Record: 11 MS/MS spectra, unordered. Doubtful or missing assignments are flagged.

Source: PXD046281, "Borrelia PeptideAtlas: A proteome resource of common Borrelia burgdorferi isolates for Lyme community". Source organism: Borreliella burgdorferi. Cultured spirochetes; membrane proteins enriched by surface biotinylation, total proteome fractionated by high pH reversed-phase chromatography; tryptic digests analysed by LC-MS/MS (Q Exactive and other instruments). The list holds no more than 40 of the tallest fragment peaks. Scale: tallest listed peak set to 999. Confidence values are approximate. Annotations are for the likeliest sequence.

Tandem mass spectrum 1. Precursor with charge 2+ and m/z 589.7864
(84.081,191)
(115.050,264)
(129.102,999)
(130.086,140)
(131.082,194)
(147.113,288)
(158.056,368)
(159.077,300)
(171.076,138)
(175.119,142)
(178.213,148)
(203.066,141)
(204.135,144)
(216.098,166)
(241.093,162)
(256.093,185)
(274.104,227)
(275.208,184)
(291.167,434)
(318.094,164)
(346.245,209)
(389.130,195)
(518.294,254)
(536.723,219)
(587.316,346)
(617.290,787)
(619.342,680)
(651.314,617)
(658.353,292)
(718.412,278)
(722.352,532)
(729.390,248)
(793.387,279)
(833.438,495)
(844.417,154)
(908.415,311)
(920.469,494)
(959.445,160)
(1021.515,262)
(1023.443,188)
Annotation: {"147.11": "y1 +K", "275.21": "y2 +K", "346.25": "y3 +A", "518.29": "y5 +GD", "619.34": "y6 +T", "718.41": "y7 +V", "833.44": "y8 +D", "920.47": "y9 +S", "1021.52": "y10 +T", "129.10": "y1-H2O", "130.09": "y1-NH3", "256.09": "int(TGD-H2O)", "274.10": "int(TGD)", "84.08": "immonium K-NH3"}
Ranking:
1. [+42.0106]-NTSDVTGDAKK isolated at M+1 (confidence 0.85)

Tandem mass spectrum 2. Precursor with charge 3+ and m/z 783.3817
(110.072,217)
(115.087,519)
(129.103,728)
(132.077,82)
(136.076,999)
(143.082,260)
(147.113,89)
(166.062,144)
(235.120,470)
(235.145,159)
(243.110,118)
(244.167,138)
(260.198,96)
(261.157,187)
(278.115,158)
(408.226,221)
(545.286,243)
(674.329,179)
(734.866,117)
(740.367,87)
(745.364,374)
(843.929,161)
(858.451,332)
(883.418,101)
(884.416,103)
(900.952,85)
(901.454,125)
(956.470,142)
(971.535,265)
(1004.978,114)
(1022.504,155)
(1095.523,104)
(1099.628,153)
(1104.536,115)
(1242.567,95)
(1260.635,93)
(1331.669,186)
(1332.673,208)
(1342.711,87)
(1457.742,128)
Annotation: {"147.11": "y1 +K", "261.16": "y2 +N", "408.23": "y3 +F", "545.29": "y4 +H", "674.33": "y5 +E", "745.36": "y6 +A", "858.45": "y7 +L", "971.54": "y8 +I", "1099.63": "y9 +K", "1342.71": "y11 +NE", "1457.74": "y12 +D", "843.93": "y14^2+ +TQ", "900.95": "y15^2+ +N", "129.10": "y1-H2O", "956.47": "y16-NH3^2+", "243.11": "int(NQ)", "278.12": "int(YN)", "110.07": "immonium H", "136.08": "immonium Y", "901.45": "y15^2+ iso1"}
Ranking:
1. [+42.0106]-VYNQNTQDNEKILAEHFNK isolated at M+1 (confidence 0.55)
2. [+42.0106]-VYN[+0.9840]QNTQDNEKILAEHFNK (confidence 0.20)
3. [+42.0106]-VYNQN[+0.9840]TQDNEKILAEHFNK (confidence 0.20)
4. [+42.0106]-VYNQ[+0.9840]NTQDNEKILAEHFNK (confidence 0.05)
Either deamidation, or the instrument picked a heavier isotope.

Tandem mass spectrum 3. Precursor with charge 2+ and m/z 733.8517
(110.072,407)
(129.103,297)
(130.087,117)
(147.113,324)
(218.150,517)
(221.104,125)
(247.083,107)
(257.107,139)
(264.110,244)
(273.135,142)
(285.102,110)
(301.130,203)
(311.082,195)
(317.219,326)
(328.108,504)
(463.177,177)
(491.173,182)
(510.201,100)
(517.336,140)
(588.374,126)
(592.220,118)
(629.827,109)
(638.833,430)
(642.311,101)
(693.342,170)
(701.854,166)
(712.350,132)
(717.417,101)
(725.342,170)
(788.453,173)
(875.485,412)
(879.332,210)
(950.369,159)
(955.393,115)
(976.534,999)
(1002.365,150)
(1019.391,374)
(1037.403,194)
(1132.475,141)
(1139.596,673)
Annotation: {"147.11": "y1 +K", "218.15": "y2 +A", "317.22": "y3 +V", "517.34": "y5 +SI", "588.37": "y6 +A", "717.42": "y7 +E", "788.45": "y8 +A", "875.49": "y9 +S", "976.53": "y10 +T", "1139.60": "y11 +Y", "638.83": "y12^2+ +H", "129.10": "y1-H2O", "130.09": "y1-NH3", "629.83": "y12-H2O^2+", "273.14": "int(HY-CO)", "301.13": "int(HY)", "110.07": "immonium H"}
Ranking:
1. [+42.0106]-M[+15.9949]HYTSAEASIVAK isolated at M+1 (confidence 0.90)

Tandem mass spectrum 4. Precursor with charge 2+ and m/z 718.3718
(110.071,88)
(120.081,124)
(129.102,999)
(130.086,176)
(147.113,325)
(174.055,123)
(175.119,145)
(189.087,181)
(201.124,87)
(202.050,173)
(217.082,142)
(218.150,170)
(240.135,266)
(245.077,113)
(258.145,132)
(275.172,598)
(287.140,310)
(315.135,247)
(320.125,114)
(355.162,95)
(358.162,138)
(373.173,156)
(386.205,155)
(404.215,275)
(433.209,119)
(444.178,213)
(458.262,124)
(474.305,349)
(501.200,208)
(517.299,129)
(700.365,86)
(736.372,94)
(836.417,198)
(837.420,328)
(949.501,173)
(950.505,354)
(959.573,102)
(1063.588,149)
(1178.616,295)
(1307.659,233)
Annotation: none
Ranking: unassigned

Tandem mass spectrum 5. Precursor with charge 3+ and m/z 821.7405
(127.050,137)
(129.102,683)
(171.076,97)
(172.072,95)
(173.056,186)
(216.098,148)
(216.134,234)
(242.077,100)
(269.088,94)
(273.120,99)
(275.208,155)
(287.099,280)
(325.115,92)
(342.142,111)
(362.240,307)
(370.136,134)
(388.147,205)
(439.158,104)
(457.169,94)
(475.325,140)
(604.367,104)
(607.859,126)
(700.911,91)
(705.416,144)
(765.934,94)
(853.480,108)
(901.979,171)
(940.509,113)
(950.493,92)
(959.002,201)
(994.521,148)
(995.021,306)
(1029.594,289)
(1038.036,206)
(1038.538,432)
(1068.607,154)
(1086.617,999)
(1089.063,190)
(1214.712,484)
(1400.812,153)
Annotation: {"275.21": "y2 +KK", "362.24": "y3 +S", "475.33": "y4 +I", "604.37": "y5 +E", "705.42": "y6 +T", "1029.59": "y9 +PNL", "1086.62": "y10 +G", "1214.71": "y11 +K", "607.86": "y11^2+", "1400.81": "y13 +SV", "700.91": "y13^2+", "901.98": "y17^2+", "959.00": "y18^2+ +N", "994.52": "y19^2+ +A", "1038.04": "y20^2+ +S", "173.06": "b2 +DG", "287.10": "b3 +N", "388.15": "b4 +T", "129.10": "y1-H2O", "1068.61": "y10-H2O", "950.49": "y18-NH3^2+", "269.09": "b3-H2O", "370.14": "b4-H2O", "457.17": "b5-H2O", "172.07": "int(GN)", "216.10": "int(NT)", "216.13": "int(SK)", "273.12": "int(GNT)", "995.02": "y19^2+ iso1", "1038.54": "y20^2+ iso1"}
Ranking:
1. DGNTSANSADESVKGPNLTEISKK isolated at M+1 (confidence 0.90)

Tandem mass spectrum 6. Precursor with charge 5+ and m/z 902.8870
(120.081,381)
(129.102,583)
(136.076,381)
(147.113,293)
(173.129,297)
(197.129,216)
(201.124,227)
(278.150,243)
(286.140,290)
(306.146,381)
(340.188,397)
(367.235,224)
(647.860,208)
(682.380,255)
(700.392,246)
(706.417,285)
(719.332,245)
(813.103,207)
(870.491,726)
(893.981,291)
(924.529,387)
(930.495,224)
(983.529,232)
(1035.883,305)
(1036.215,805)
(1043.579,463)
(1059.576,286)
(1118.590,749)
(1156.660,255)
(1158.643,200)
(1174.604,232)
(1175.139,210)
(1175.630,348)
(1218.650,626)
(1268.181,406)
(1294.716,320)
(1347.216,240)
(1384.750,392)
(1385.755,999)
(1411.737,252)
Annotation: none
Ranking: no confident match

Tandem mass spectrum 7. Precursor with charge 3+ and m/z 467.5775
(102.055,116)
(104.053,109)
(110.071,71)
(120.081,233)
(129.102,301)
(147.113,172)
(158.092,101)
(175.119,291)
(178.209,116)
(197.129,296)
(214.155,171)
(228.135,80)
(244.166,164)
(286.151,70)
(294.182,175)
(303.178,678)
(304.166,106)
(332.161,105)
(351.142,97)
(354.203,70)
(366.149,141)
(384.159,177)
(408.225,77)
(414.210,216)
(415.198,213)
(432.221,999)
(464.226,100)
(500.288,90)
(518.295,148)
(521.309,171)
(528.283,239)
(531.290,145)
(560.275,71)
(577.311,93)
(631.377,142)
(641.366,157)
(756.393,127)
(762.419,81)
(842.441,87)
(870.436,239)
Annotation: {"147.11": "y1 +K", "294.18": "y2 +F", "528.28": "y4 +SF", "756.39": "y6 +LN[+0.9840]", "870.44": "y7 +N", "531.29": "b4", "129.10": "y1-H2O", "228.14": "a2", "120.08": "immonium F"}
Ranking:
1. [+42.0106]-NVFKNLN[+0.9840]SFFK (confidence 0.90)
2. [+42.0106]-NVFKN[+0.9840]LNSFFK (confidence 0.05)
Same sequence; the site is what is uncertain.

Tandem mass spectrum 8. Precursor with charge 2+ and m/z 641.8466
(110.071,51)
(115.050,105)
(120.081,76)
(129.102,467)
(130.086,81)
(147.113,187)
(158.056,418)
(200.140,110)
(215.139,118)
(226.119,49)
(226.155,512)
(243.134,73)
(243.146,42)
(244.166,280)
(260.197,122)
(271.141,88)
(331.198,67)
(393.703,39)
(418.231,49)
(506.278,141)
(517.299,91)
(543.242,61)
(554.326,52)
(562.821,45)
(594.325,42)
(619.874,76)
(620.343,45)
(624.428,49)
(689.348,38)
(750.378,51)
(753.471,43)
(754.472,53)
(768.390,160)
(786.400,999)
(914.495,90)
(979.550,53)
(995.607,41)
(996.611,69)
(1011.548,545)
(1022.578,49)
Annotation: none
Ranking: unknown

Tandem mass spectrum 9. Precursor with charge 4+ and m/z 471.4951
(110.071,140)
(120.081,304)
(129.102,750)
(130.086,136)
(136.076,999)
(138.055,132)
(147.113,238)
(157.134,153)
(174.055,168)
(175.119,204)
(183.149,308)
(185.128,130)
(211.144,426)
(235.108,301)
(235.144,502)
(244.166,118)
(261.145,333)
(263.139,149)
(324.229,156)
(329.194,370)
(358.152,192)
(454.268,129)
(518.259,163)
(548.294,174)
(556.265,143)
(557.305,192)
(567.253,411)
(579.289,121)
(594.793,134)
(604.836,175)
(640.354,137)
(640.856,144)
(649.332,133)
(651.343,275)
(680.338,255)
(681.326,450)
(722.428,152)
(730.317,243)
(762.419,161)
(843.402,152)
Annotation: none
Ranking: unidentified

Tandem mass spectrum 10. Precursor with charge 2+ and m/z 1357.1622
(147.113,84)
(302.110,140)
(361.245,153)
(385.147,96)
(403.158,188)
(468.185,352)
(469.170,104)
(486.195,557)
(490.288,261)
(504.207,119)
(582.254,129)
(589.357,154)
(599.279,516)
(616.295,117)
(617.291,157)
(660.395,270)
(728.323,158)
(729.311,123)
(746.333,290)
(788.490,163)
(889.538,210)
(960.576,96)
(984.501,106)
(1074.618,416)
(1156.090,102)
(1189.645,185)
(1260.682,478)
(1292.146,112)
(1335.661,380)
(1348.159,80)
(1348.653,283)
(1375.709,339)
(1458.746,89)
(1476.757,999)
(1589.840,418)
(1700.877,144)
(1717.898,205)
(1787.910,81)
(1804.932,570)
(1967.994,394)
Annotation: {"147.11": "y1 +K", "361.25": "y3 +TL", "490.29": "y4 +E", "589.36": "y5 +V", "660.40": "y6 +A", "788.49": "y7 +K", "889.54": "y8 +T", "960.58": "y9 +A", "1074.62": "y10 +N", "1189.65": "y11 +D", "1260.68": "y12 +A", "1375.71": "y13 +D", "1476.76": "y14 +T", "1589.84": "y15 +I", "1717.90": "y16 +Q", "1804.93": "y17 +S", "1967.99": "y18 +Y", "984.50": "y18^2+", "1156.09": "y21^2+ +TLE", "1458.75": "y14-H2O", "1700.88": "y16-NH3", "1787.91": "y17-NH3", "1348.16": "p-H2O^2+", "1348.65": "p-NH3^2+"}
Ranking:
1. [+42.0106]-SN[+0.9840]GTTLEYSQITDADNATKAVETLK (confidence 0.99)

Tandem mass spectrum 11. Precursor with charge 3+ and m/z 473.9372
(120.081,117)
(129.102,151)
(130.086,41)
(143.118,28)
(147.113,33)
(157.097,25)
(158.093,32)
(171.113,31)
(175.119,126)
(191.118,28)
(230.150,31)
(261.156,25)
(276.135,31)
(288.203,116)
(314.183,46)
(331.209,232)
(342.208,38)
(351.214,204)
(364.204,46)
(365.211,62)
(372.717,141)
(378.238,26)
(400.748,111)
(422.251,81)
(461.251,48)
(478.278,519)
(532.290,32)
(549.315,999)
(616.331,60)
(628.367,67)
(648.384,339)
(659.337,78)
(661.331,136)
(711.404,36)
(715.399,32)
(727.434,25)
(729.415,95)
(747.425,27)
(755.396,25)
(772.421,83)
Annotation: none
Ranking: unknown